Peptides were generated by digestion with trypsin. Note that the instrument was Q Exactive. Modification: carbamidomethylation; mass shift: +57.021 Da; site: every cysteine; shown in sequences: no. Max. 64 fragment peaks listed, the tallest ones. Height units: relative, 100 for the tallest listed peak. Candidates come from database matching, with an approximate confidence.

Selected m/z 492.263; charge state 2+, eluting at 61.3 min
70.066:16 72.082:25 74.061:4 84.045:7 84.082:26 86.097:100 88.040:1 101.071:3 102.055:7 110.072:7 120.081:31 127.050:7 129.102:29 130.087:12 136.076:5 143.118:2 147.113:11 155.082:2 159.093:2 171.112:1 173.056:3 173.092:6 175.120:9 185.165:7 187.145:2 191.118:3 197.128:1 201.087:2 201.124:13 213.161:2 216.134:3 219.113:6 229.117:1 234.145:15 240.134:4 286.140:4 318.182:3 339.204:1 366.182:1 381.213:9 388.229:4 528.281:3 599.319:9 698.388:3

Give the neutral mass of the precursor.
Mass (neutral) 982.511 Da, computed as (m/z − 1.00728) × 2.

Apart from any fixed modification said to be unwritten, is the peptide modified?
No, nothing to report.

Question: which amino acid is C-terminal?
Lysine, i.e. K.

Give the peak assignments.
immonium V 72.082
immonium K-NH3 84.082
immonium L/I 86.097
immonium D 88.040
immonium F 120.081
y1-H2O 129.102
y1-NH3 130.087
internal VA-CO 143.118
y1 147.113
internal VA 171.112
b2 173.056
internal LV-CO 185.165
internal AF-CO 191.118
internal DL-CO 201.124
internal LV 213.161
y2-H2O 216.134
internal AF 219.113
internal DL 229.117
y2 234.145
b3 286.140
internal VAF 318.182
internal AFF 366.182
y3 381.213
y4 528.281
y5 599.319
y6 698.388

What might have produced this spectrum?
1. GDLVAFFSK: 0.99